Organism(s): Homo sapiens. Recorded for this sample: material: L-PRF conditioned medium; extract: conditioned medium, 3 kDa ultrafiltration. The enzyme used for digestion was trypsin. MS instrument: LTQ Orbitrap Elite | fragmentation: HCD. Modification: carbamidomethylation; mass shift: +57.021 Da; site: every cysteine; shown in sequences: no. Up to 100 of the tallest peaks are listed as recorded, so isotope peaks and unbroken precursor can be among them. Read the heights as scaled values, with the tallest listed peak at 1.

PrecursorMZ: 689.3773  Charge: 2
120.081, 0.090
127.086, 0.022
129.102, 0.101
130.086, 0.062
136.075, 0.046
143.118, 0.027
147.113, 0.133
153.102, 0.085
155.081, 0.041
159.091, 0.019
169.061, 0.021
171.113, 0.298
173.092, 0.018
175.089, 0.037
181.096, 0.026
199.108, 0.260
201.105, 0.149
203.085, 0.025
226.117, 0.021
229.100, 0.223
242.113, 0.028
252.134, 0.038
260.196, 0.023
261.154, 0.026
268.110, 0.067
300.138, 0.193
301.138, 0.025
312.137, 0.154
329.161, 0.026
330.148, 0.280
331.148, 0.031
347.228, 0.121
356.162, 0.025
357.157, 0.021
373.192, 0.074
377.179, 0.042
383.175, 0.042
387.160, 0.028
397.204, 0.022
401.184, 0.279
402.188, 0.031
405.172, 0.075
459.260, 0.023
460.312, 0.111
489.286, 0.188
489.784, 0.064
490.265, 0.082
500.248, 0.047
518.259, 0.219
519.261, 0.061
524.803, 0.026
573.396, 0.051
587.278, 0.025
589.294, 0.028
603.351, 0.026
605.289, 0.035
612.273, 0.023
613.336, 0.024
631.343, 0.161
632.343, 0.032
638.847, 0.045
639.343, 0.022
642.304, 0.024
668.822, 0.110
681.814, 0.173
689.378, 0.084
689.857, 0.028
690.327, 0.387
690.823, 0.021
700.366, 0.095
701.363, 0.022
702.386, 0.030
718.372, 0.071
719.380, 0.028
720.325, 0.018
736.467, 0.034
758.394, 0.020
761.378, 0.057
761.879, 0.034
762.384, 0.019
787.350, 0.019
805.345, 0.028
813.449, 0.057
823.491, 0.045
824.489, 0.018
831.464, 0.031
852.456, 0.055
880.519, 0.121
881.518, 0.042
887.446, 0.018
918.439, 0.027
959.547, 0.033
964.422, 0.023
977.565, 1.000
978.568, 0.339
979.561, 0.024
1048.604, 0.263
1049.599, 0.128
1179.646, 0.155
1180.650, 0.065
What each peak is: 147.113 (y1) | 260.196 (y2) | 347.228 (y3) | 460.312 (y4) | 573.396 (y5) | 736.467 (y6) | 823.491 (y7) | 880.519 (y8) | 977.565 (y9) | 489.286 (y9(2+)) | 1048.604 (y10) | 524.803 (y10(2+)) | 1179.646 (y11) | 638.847 (y12(2+)) | 199.108 (b2) | 330.148 (b3) | 401.184 (b4) | 805.345 (b8) | 918.439 (b9) | 129.102 (y1-18) | 130.086 (y1-17) | 959.547 (y9-18) | 181.096 (b2-18) | 312.137 (b3-18) | 383.175 (b4-18) | 787.350 (b8-18) | 171.113 (a2) | 373.192 (a4) | 689.378 (precursor(2+)) | 127.086 (int. PG-28) | 155.081 (int. PG) | 175.089 (int. MA-28) | 201.105 (int. PM-28) | 203.085 (int. MA) | 226.117 (int. APG) | 229.100 (int. PM) | 242.113 (int. PGS) | 300.138 (int. PMA) | 357.157 (int. MAPG) | 518.259 (int. PGSYL) | 631.343 (int. PGSYLI) | 136.075 (imm. Y) | 301.138 (int. PMA iso1) | 331.148 (b3 iso1) | 402.188 (b4 iso1) | 489.784 (y9(2+) iso1) | 519.261 (int. PGSYL iso1) | 632.343 (int. PGSYLI iso1) | 639.343 (y12(2+) iso1) | 824.489 (y7 iso1) | 881.518 (y8 iso1) | 978.568 (y9 iso1) | 1049.599 (y10 iso1) | 1180.650 (y11 iso1)
Assignment: TPMAPGSYLISIK (confidence 99%)
Chemical formula: C63H104N14O18S
Calculated monoisotopic mass: 1376.7374 Da
Precursor error: +1.9 ppm
Bonds covered: 12 of 12
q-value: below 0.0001
Protein match: Filamin-A (FLNA, P21333)
Residues: 2488-2500
Species: Homo sapiens
Precursor neutral mass: 1376.740 Da
Specificity: one end was not made by the enzyme
Order not fixed by the main ion series: none